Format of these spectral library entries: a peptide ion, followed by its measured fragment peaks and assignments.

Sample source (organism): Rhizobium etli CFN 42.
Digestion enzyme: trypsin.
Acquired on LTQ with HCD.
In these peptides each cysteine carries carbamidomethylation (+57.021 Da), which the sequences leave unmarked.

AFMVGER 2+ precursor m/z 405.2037
110.072 = 15
112.088 = 2 = immonium R-NH3
115.087 = 4
120.081 = 100 = immonium F
128.105 = 1
129.111 = 25
136.076 = 7
143.119 = 1
155.093 = 2
157.109 = 1 = y1-H2O
157.134 = 13
158.093 = 7 = y1-NH3
158.100 = 2
166.062 = 4
169.134 = 1
175.120 = 48 = y1
178.256 = 2
178.265 = 28
181.098 = 2
185.129 = 6
185.166 = 7
187.072 = 3 = internal-GE
187.108 = 2
191.119 = 66 = a2
197.130 = 4
199.109 = 4
199.181 = 1
200.140 = 5
202.128 = 1
203.122 = 12 = internal-MV-CO
213.161 = 3
215.140 = 1
219.114 = 26 = b2
223.157 = 3
231.116 = 4 = internal-MV
233.166 = 14
234.125 = 3
245.170 = 6
245.206 = 9
249.099 = 4
251.123 = 6
251.151 = 17
266.127 = 5
266.155 = 8
268.674 = 1
269.125 = 2
276.168 = 3
288.204 = 3
305.133 = 3
306.162 = 3
322.189 = 18
326.147 = 4
330.132 = 2
331.221 = 3
342.676 = 1
344.158 = 7 = y3-NH3
361.184 = 29 = y3
379.211 = 7
390.211 = 6
396.705 = 1
402.693 = 8
413.227 = 2
420.212 = 4
433.261 = 2
435.276 = 3
436.752 = 9
437.216 = 3
438.220 = 3
443.228 = 4 = y4-NH3
456.233 = 1
460.253 = 58 = y4
477.243 = 7
479.205 = 1
486.288 = 19
514.273 = 3
531.298 = 1
535.270 = 5
536.274 = 6
553.246 = 3
556.294 = 1
565.303 = 3
566.302 = 4
572.850 = 3
574.298 = 29
582.347 = 4
583.334 = 8
591.294 = 93 = y5
623.284 = 4
624.284 = 14
626.275 = 5
629.303 = 3
646.331 = 1
684.347 = 2
685.327 = 6
694.318 = 4
695.321 = 15
702.356 = 10
738.361 = 6 = y6
742.385 = 4
759.413 = 3
Match probability: 0.99

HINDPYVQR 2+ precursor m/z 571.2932
110.072 = 44 = immonium H
120.081 = 5
129.111 = 5
136.076 = 4 = immonium Y
138.067 = 3
148.939 = 1
148.947 = 2
156.077 = 4
158.093 = 2 = y1-NH3
175.111 = 1
175.120 = 22 = y1
178.134 = 4
178.264 = 19
181.110 = 1
185.093 = 6
197.129 = 1
206.130 = 1
209.104 = 6
219.150 = 12
223.144 = 1
223.156 = 70 = a2
234.124 = 1
235.109 = 1
237.092 = 2
244.094 = 1
247.145 = 2
251.151 = 48 = b2
255.146 = 8
272.173 = 2
286.153 = 3 = y2-NH3
288.204 = 11
303.180 = 2 = y2
313.152 = 3
331.163 = 79
347.185 = 8 = b3-H2O
352.201 = 4
369.227 = 4
379.211 = 3
385.258 = 7
430.233 = 4
448.739 = 8
480.222 = 27 = b4
497.287 = 1
498.280 = 2
500.251 = 1
518.783 = 18
530.749 = 1
531.249 = 2
541.231 = 1
551.301 = 5
553.325 = 4
554.303 = 2
554.355 = 2
555.293 = 3
562.286 = 1 = precursor-H2O²⁺
562.789 = 4
563.785 = 1
581.308 = 1
624.364 = 4
629.275 = 3
640.298 = 1
645.340 = 4 = y5-NH3
662.365 = 100 = y5
692.861 = 1
695.403 = 2
711.455 = 1
719.386 = 1
740.344 = 2 = b6
749.888 = 4
771.447 = 2
777.394 = 6 = y6
785.403 = 3
809.446 = 2
828.465 = 6
859.508 = 1
874.418 = 1
891.435 = 67 = y7
891.537 = 1
896.472 = 18
896.560 = 1
899.508 = 5
968.487 = 1
987.577 = 4
1002.529 = 3
1004.520 = 27 = y8
1015.495 = 3
Match probability: 0.99

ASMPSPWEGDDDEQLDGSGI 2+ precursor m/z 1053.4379
110.072 = 16
115.087 = 19
129.111 = 94
132.103 = 37 = y1
143.119 = 31
145.061 = 33
157.098 = 30
167.082 = 20
173.057 = 16
175.120 = 41
178.261 = 100
178.271 = 22
184.073 = 23
185.093 = 62
189.124 = 97 = y2
229.120 = 22
232.094 = 18
242.078 = 17 = internal-DGS-H2O
256.146 = 29
258.110 = 18
260.089 = 44 = internal-DGS
272.108 = 87 = b3-H2O
276.157 = 45 = y3
284.141 = 49
286.140 = 22 = internal-LDG
289.161 = 16
298.124 = 28 = internal-SMP-H2O
299.101 = 36
314.118 = 19
315.168 = 92 = y4-H2O
316.133 = 30 = internal-SMP
317.110 = 28 = internal-DGSG
333.178 = 28 = y4
343.163 = 17
357.180 = 18 = internal-QLD
387.172 = 15 = b4
398.206 = 16
404.188 = 17
412.184 = 25
413.184 = 70 = internal-PWE
430.194 = 56 = y5-H2O
440.231 = 19
448.207 = 34 = y5
456.193 = 55 = b5-H2O
468.228 = 37 = internal-PSPW
474.204 = 42 = b5
484.225 = 22
514.143 = 32
525.269 = 16
532.154 = 29
555.241 = 17
561.291 = 41 = y6
585.232 = 44 = internal-PWEGD
597.268 = 51 = internal-PSPWE
635.349 = 22
643.191 = 17
660.212 = 26
671.337 = 15 = y7-H2O
681.338 = 15
700.261 = 31 = internal-PWEGDD
739.325 = 29 = b7-H2O
757.341 = 30 = b7
769.321 = 30
773.301 = 27
789.256 = 21
815.284 = 41
868.368 = 38 = b8-H2O
884.341 = 28
886.381 = 49 = b8
888.322 = 27
902.352 = 16
944.330 = 32
961.356 = 18
999.368 = 32
1017.368 = 15
1057.464 = 17
1063.036 = 16
1072.386 = 51
1104.581 = 36
1110.403 = 15
1128.417 = 23
1134.542 = 21
1136.574 = 20
1185.475 = 33
1189.601 = 36
1217.665 = 20
1218.611 = 19
1236.107 = 15
1238.465 = 15
1256.477 = 28
1286.565 = 14
1300.504 = 57
1330.748 = 20
1417.530 = 24 = b13
1484.578 = 30
1485.604 = 22
1527.580 = 16 = b14-H2O
1545.585 = 25 = b14
1615.654 = 14 = y15-NH3
1632.677 = 37 = y15
Match probability: 0.99

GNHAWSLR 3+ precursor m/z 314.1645
110.072 = 32 = immonium H
112.088 = 4 = immonium R-NH3
115.087 = 4
116.071 = 9
120.082 = 14
127.051 = 6
129.111 = 4
130.066 = 35
130.098 = 3
132.082 = 4
139.051 = 2
150.067 = 1
155.047 = 2 = b2-NH3
155.119 = 2
156.078 = 1
156.114 = 5
157.110 = 3 = y1-H2O
157.134 = 2
158.093 = 17 = y1-NH3
159.092 = 23 = immonium W
169.077 = 2
170.061 = 12
173.129 = 22 = internal-SL-CO
175.120 = 100 = y1
178.266 = 5
181.062 = 7
181.073 = 10
181.109 = 4 = internal-HA-CO
184.099 = 3
187.088 = 6
190.062 = 2
197.130 = 1
199.072 = 3
199.181 = 2
201.124 = 9 = internal-SL
207.088 = 2
209.068 = 6
209.104 = 8 = internal-HA
211.602 = 13
215.140 = 2
217.086 = 2
218.057 = 4
223.601 = 1
224.093 = 10
225.599 = 8
227.068 = 2
230.130 = 2
232.607 = 6
235.084 = 10
241.120 = 3
245.127 = 2
246.100 = 2
252.111 = 11 = internal-NH
253.167 = 3
255.148 = 2
261.118 = 17
264.110 = 6
269.631 = 7
271.178 = 11 = y2-NH3
272.172 = 6
274.095 = 2
281.137 = 2 = a3
287.152 = 3
288.204 = 56 = y2
289.095 = 1
291.122 = 13 = b3-H2O
292.106 = 19 = b3-NH3
294.146 = 5
306.121 = 2
306.161 = 4
309.132 = 16 = b3
310.189 = 2
311.676 = 2
323.149 = 2 = internal-NHA
335.148 = 4
340.143 = 2
340.198 = 2
345.227 = 2
352.175 = 2 = a4
357.225 = 4 = y3-H2O
358.209 = 3 = y3-NH3
362.159 = 2 = b4-H2O
363.142 = 4 = b4-NH3
375.237 = 57 = y3
380.170 = 5 = b4
385.212 = 2 = y6²⁺
385.258 = 1
401.289 = 11
414.249 = 2
416.201 = 1
419.242 = 6
427.208 = 2
433.164 = 3
450.190 = 7
479.286 = 5
485.285 = 4
503.296 = 2
516.317 = 2
561.317 = 10 = y4
632.355 = 10 = y5
Match probability: 0.99